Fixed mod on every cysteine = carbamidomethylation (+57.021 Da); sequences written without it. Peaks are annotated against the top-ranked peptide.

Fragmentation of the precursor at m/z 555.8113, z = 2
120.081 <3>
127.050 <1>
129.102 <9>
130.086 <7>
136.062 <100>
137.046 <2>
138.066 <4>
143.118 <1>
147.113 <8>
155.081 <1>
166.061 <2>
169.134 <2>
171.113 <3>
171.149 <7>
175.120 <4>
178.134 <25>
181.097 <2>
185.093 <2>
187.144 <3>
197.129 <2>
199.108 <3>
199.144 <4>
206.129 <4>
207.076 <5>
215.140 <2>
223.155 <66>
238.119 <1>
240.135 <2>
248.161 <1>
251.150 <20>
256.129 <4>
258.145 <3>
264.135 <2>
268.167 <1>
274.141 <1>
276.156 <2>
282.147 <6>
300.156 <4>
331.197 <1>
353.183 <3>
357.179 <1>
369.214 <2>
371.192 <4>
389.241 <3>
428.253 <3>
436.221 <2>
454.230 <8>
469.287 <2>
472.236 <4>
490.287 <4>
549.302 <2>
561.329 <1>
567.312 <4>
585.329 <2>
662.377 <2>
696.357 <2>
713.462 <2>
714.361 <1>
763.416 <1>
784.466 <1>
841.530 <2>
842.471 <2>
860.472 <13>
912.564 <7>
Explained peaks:
223.16 → a2
251.15 → b2
860.47 → y8
129.10 → y1-H2O
147.11 → y1
130.09 → y1-NH3
282.15 → int PTT-H2O
490.29 → y4
300.16 → int PTT
256.13 → int TTA-H2O
371.19 → int PTTA
258.15 → y2-H2O
389.24 → y3
662.38 → y6
276.16 → y2
274.14 → int TTA
561.33 → y5
763.42 → y7
Peptide: HIPTTATLEK
Est. probability: 0.99
Modified residues: none
Elemental formula: C49H83N13O16
Precursor mass error: -0.0 ppm
Cleavages seen: 8 of 9
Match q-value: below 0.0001
Protein: Argininosuccinate synthase (argG, B4F1G8)
Residues whose order the peaks leave open: H1-I2

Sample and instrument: Species in the dataset: Candida albicans and Proteus mirabilis HI4320. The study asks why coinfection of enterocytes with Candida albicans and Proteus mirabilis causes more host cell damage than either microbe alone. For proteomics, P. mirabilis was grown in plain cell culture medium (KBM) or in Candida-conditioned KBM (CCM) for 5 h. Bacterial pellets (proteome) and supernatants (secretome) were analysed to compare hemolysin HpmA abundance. Sample conditions: strain: HI4320; medium: KBM cell culture medium; treatment: none (unconditioned medium); time: 5 h. Protein cleavage by trypsin. Acquisition was done on Q Exactive HF.